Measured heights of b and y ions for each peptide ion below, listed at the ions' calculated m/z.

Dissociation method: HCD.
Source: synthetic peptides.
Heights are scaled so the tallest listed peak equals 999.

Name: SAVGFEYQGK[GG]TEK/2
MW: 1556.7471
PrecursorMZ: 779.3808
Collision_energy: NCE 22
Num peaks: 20
147.113 100 y1
159.076 100 b2
258.145 180 b3
315.166 150 b4
377.203 140 y3
462.235 110 b5
591.277 160 b6
622.301 150 y9²⁺
650.812 589 y10²⁺
676.362 380 y5
700.346 999 y11²⁺
735.865 70 y12²⁺
754.341 120 b7
804.421 290 y6
967.484 450 y7
1096.527 579 y8
1181.559 90 b10
1243.595 260 y9
1300.617 639 y10
1411.649 80 b12

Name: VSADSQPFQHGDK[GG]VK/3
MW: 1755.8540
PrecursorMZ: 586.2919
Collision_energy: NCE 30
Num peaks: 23
147.113 90 y1
187.108 320 b2
246.181 50 y2
258.145 10 b3
399.217 30 y6²⁺
463.246 10 y7²⁺
488.319 90 y3
536.780 30 y8²⁺
585.307 839 y9²⁺
588.262 20 b6
603.346 20 y4
649.336 30 y10²⁺
660.367 190 y5
685.315 10 b7
692.852 350 y11²⁺
750.365 430 y12²⁺
756.347 20 b13²⁺
785.884 799 y13²⁺
797.426 240 y6
829.400 999 y14²⁺
925.485 70 y7
1072.553 50 y8
1169.606 460 y9

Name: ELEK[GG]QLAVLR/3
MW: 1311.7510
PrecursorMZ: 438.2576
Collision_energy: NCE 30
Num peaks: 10
175.119 180 y1
194.139 20 y3²⁺
243.134 40 b2
288.203 210 y2
387.271 490 y3
458.309 999 y4
471.298 30 y7²⁺
571.393 380 y5
699.451 80 y6
742.373 20 b5

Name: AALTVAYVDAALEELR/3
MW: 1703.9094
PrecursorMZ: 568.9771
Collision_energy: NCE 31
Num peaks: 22
143.081 140 b2
175.119 180 y1
256.166 100 b3
288.203 240 y2
330.190 130 y5²⁺
357.213 120 b4
365.708 20 y6²⁺
417.246 300 y3
456.282 120 b5
527.319 140 b6
546.288 999 y4
659.372 859 y5
690.382 160 b7
730.409 609 y6
789.451 30 b8
801.446 300 y7
904.477 130 b9
916.473 669 y8
975.515 30 b10
1015.542 190 y9
1178.605 80 y10
1249.642 90 y11

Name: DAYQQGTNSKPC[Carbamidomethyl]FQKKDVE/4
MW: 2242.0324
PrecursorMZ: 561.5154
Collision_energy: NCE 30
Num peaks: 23
148.060 820 y1
187.071 856 b2
247.129 143 y2
350.135 250 b3
478.193 36 b4
490.251 143 y4
493.914 71 y12³⁺
527.596 143 y13³⁺
546.603 785 y14³⁺
575.782 856 y9²⁺
589.289 500 y15³⁺
618.346 178 y5
627.969 36 b16³⁺
631.976 535 y16³⁺
639.829 214 y10²⁺
683.345 464 y11²⁺
686.330 714 y17³⁺
740.367 428 y12²⁺
764.321 143 b7
790.891 178 y13²⁺
819.401 999 y14²⁺
883.431 500 y15²⁺
1150.556 178 y9

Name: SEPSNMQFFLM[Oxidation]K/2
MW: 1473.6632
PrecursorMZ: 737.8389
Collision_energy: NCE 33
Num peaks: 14
147.113 310 y1
217.082 430 b2
294.148 559 y2
314.135 20 b3
407.232 340 y3
554.301 370 y4
629.802 999 y10²⁺
646.250 40 b6
701.369 380 y5
829.428 250 y6
960.468 170 y7
1074.511 250 y8
1161.543 290 y9
1258.596 250 y10

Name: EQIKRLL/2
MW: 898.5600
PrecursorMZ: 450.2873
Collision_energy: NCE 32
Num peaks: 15
132.102 63 y1
245.186 38 y2
258.108 266 b2
265.195 25 y4²⁺
321.737 139 y5²⁺
328.198 76 b5²⁺
371.193 13 b3
384.740 417 b6²⁺
385.766 25 y6²⁺
401.287 443 y3
529.382 986 y4
642.466 999 y5
655.389 38 b5
768.473 63 b6
770.525 38 y6

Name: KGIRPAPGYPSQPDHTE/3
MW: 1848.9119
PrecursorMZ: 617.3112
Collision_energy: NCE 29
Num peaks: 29
148.060 180 y1
249.108 135 y2
299.627 34 y5²⁺
312.203 22 b6²⁺
360.729 56 b7²⁺
386.167 135 y3
389.240 146 b8²⁺
455.309 45 b4
455.699 999 y8²⁺
470.772 719 b9²⁺
501.194 22 y4
519.298 112 b10²⁺
537.230 45 y9²⁺
562.814 79 b11²⁺
598.247 539 y5
614.267 34 y11²⁺
623.399 101 b6
626.844 135 b12²⁺
726.305 45 y6
732.883 67 b14²⁺
777.473 270 b8
801.413 56 b15²⁺
813.337 202 y7
832.905 11 y15²⁺
861.416 157 y16²⁺
910.390 528 y8
940.536 640 b9
1124.621 22 b11
1130.475 22 y10

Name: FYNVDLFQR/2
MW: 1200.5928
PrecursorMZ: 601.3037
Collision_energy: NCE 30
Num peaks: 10
175.119 70 y1
303.178 20 y2
311.139 200 b2
425.182 190 b3
450.246 110 y3
563.330 240 y4
678.357 569 y5
777.425 270 y6
891.468 999 y7
1054.532 120 y8

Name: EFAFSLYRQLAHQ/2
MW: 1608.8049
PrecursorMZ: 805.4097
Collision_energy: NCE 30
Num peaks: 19
147.076 999 y1
277.118 260 b2
284.135 729 y2
348.155 260 b3
355.172 190 y3
558.301 80 y9²⁺
631.836 70 y10²⁺
667.354 250 y11²⁺
732.375 340 b12²⁺
740.888 190 y12²⁺
915.480 170 y7
1014.504 80 b8
1028.564 120 y8
1115.596 350 y9
1142.563 70 b9
1255.647 200 b10
1262.664 210 y10
1326.684 759 b11
1333.701 110 y11